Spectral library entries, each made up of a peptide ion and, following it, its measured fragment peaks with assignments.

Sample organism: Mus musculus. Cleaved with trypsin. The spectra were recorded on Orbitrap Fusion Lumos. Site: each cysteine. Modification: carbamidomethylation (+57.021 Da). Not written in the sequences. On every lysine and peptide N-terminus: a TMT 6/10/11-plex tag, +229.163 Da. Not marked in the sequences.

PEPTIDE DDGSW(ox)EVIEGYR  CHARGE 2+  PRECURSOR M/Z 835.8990
133.797|8 / 136.076|51 [immonium Y] / 154.531|7 / 156.786|7 /
157.109|13 [y(1)-H2O] / 158.093|29 [y(1)-NH3] / 159.092|15 [immonium W] / 163.682|7 /
173.128|7 / 175.087|33 / 175.119|87 [y(1)] / 178.301|16 /
184.448|9 / 188.160|21 / 193.098|12 / 230.171|100 [intact tag] /
234.100|7 / 241.083|12 / 248.181|16 / 273.213|14 /
276.801|8 / 280.038|8 / 304.163|11 / 305.113|11 /
309.161|31 / 314.114|15 [internal W(ox)E-H2O] / 321.157|14 [y(2)-NH3] / 332.125|20 [internal W(ox)E] /
345.198|35 [b(1)] / 368.847|8 / 376.276|27 / 378.177|13 [y(3)-NH3] /
388.240|18 / 395.204|59 [y(3)] / 404.834|11 / 413.183|8 /
430.139|11 / 453.861|8 / 460.224|54 [b(2)] / 468.206|13 /
504.335|19 / 517.246|18 [b(3)] / 524.248|16 [y(4)] / 576.283|25 [a(4)] /
586.267|15 [b(4)-H2O] / 595.673|8 / 604.279|28 [b(4)] / 630.090|8 /
640.923|11 / 736.400|20 [y(6)] / 797.710|10 / 803.422|13 /
806.353|28 [b(5)] / 865.442|12 [y(7)] / 907.399|21 [a(6)] / 935.394|86 [b(6)] /
1034.463|19 [b(7)] / 1049.502|24 [y(8)-H2O] / 1211.570|39 [y(10)] / 1276.595|11 [b(9)] /
1326.596|19 [y(11)] / 1512.651|15 / 1513.667|22 / 1612.442|8
Certainty: 90%

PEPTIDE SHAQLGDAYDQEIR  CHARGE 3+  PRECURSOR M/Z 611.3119
136.076|24 [immonium Y] / 158.093|7 [y(1)-NH3] / 175.119|33 [y(1)] / 183.077|4 /
197.129|7 / 200.103|6 [internal AQ] / 204.632|3 / 207.113|5 [internal AY-CO] /
211.072|3 / 213.637|66 / 214.156|3 / 225.124|3 /
227.635|61 [b(2) 2+] / 230.171|13 [intact tag] / 235.108|3 [internal AY] / 244.093|9 [internal DQ] /
248.181|6 / 249.053|5 / 249.156|6 / 258.109|4 [internal QE] /
263.153|22 [b(3) 2+] / 271.177|7 [y(2)-NH3] / 271.667|58 / 279.098|3 [internal YD] /
286.140|5 [internal LGD] / 288.204|33 [y(2)] / 299.192|3 / 313.185|27 [internal AQL] /
317.203|24 [b(1)] / 327.183|72 [b(4) 2+] / 356.110|3 / 361.214|13 /
373.136|7 [internal DQE] / 383.725|4 [b(5) 2+] / 397.173|3 / 403.723|3 [b(6)-NH3 2+] /
407.157|4 [internal YDQ] / 412.235|4 [b(6) 2+] / 417.246|5 [y(3)] / 426.267|20 [a(2)] /
436.251|9 [b(2)-H2O] / 453.259|3 / 454.262|100 [b(2)] / 461.236|12 [b(7)-NH3 2+] /
469.749|16 [b(7) 2+] / 497.304|19 [a(3)] / 510.268|3 / 525.299|89 [b(3)] /
527.294|6 [y(4)-H2O] / 528.279|8 [y(4)-NH3] / 536.199|3 [internal YDQE] / 542.326|7 /
545.305|54 [y(4)] / 625.363|6 [a(4)] / 643.306|4 [y(5)-NH3] / 653.358|26 [b(4)] /
660.332|26 [y(5)] / 823.396|23 [y(6)] / 894.433|41 [y(7)] / 938.491|5 [b(7)] /
1009.459|14 [y(8)] / 1049.460|3 [y(9)-NH3] / 1066.481|40 [y(9)] / 1179.565|14 [y(10)]
Certainty: 99%

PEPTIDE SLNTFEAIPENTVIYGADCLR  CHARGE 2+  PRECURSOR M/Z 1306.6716
138.055|12 / 164.827|7 / 171.330|7 / 171.822|7 /
172.013|7 / 173.150|12 / 173.332|7 / 175.119|33 [y(1)] /
175.157|11 / 188.160|19 / 199.108|16 / 204.086|10 /
221.093|8 [internal YG] / 230.170|84 [intact tag] / 238.190|8 / 246.127|24 /
248.182|10 / 276.065|8 [internal DC] / 277.119|9 [internal FE] / 287.192|9 /
289.207|22 [a(1)] / 317.203|67 [b(1)] / 327.130|8 / 341.146|28 [internal PEN] /
344.468|8 / 349.755|8 / 376.275|13 / 377.980|9 /
402.292|30 [a(2)] / 407.156|9 [internal YGAD] / 424.183|28 / 430.286|31 [b(2)] /
442.193|21 [internal PENT] / 448.234|77 [y(3)] / 513.267|14 / 516.335|11 [a(3)] /
523.251|14 / 541.263|11 [internal PENTV] / 544.329|55 [b(3)] / 601.351|10 /
617.382|40 [a(4)] / 627.365|10 [b(4)-H2O] / 645.377|51 [b(4)] / 690.307|23 /
691.319|18 [y(6)] / 764.451|22 [a(5)] / 792.446|29 [b(5)] / 837.358|11 [y(7)-NH3] /
854.382|16 [y(7)] / 893.490|28 [a(6)] / 904.459|11 [b(6)-NH3] / 921.488|100 [b(6)] /
932.435|18 / 992.524|76 [b(7)] / 1039.495|8 / 1046.513|9 /
1067.537|9 / 1105.611|23 [b(8)] / 1189.469|9 / 1507.720|26 [y(13)] /
1508.721|39 [y(13) isotope] / 1807.122|9
Certainty: 99%

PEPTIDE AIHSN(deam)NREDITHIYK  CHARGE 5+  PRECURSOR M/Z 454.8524
120.081|31 / 136.076|36 [immonium Y] / 146.646|8 / 158.092|8 /
175.119|14 / 188.160|7 / 200.140|8 / 230.171|95 [intact tag] /
234.141|10 / 234.643|30 / 248.181|18 / 248.640|47 /
251.103|8 / 257.171|8 / 273.213|17 [a(1)] / 276.180|9 [b(3) 2+] /
284.159|30 / 288.203|28 / 301.208|47 [b(1)] / 318.669|23 /
319.695|12 [b(4) 2+] / 323.235|8 / 327.183|14 / 339.237|7 /
340.679|14 / 341.180|66 / 349.139|10 / 359.214|27 /
367.230|34 / 375.211|11 / 376.276|100 [y(1)] / 377.210|7 [b(5) 2+] /
386.297|13 [a(2)] / 414.292|55 [b(2)] / 417.210|12 / 423.213|18 [b(9) 3+] /
468.277|10 / 491.303|8 / 495.270|7 / 496.273|55 /
504.337|7 / 514.298|9 / 515.222|12 [internal N(deam)NRE] / 539.340|94 [y(2)] /
551.354|7 [b(3)] / 552.311|7 / 567.310|24 / 605.346|14 /
616.303|7 / 621.345|17 / 625.805|7 [b(9)-NH3 2+] / 634.316|67 [b(9) 2+] /
644.344|9 / 652.425|17 [y(3)] / 681.354|11 / 701.357|10 /
711.343|8 / 717.281|8 / 719.323|9 / 719.367|8 /
727.382|9 / 732.376|16 [b(11)-H2O 2+] / 741.380|10 [b(11) 2+] / 753.411|17 [b(5)]
Certainty: 95%

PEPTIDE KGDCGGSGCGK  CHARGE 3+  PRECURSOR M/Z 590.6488
133.043|6 [immonium C(cam)] / 156.077|14 / 158.093|6 / 173.150|10 /
175.119|38 / 176.160|10 / 178.300|7 / 188.160|10 /
204.110|15 / 230.170|100 [intact tag] / 247.197|6 / 248.181|14 /
271.177|9 / 275.184|20 / 280.220|6 / 294.218|7 [b(1) 2+] /
301.244|6 / 303.179|8 / 344.249|6 / 376.276|13 [y(1)] /
380.242|63 [b(3) 2+] / 388.269|9 / 416.264|6 / 433.297|30 [y(2)] /
442.323|15 / 446.260|17 / 460.257|8 [b(4) 2+] / 488.768|6 [b(5) 2+] /
503.281|6 / 517.279|17 [b(6) 2+] / 537.330|8 / 546.797|9 /
556.323|6 / 558.841|8 / 560.795|7 [b(7) 2+] / 572.352|11 /
573.349|28 / 584.642|6 [prec-H2O 3+] / 587.429|9 [b(1)] / 593.328|19 [y(3)] /
601.350|7 / 604.361|7 / 605.357|8 / 650.350|22 [y(4)] /
655.323|13 / 669.322|6 [b(9) 2+] / 697.831|6 [b(10) 2+] / 706.838|8 /
737.381|12 [y(5)] / 759.477|14 [b(3)] / 770.883|13 / 794.405|10 [y(6)] /
797.893|10 / 806.403|28 / 806.904|66 / 851.426|10 [y(7)] /
1011.454|28 [y(8)] / 1033.550|5 [b(6)] / 1092.588|6 / 1183.503|18 [y(10)] /
1453.669|11 / 1455.669|25 / 1459.691|18 / 1461.687|15
Certainty: 99%